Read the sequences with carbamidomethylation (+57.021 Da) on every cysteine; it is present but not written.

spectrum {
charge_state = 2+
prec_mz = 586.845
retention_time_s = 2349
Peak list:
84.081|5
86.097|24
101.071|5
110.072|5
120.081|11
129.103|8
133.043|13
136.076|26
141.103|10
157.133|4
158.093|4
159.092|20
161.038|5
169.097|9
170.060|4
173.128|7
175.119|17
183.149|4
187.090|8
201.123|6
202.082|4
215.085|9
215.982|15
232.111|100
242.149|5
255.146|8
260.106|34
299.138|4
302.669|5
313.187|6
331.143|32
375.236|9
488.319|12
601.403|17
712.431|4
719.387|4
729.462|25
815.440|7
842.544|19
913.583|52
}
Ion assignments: a2 = 232.11; y8 = 913.58; b2 = 260.11; b3 = 331.14; y6 = 729.46; Imm-L/I = 86.10; y7 = 842.54; y1 = 175.12; y5 = 601.40; a1 = 133.04; y4 = 488.32; y3 = 375.24; int(LS-CO) = 173.13; int(ALQ) = 313.19; int(LS) = 201.12; Imm-Q = 101.07; int(LQ) = 242.15; y6-NH3 = 712.43; y1-NH3 = 158.09
Match: CVALQILSLR
P(correct): 99%
Calculated mass: 1171.6747 Da; Cleavages seen: 7 of 9; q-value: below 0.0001; Protein match: Leucine rich repeat (EmuJ_000988700, A0A068YC90); Measured neutral mass: 1171.675 Da

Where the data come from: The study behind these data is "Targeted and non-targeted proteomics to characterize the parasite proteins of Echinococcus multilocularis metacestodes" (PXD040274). Species: Echinococcus multilocularis. Sample conditions: material: metacestode vesicle tissue; method: nanoLC C18, Q Exactive, data-dependent label-free. Protein digestion was performed with trypsin. Precursor fragmentation: HCD.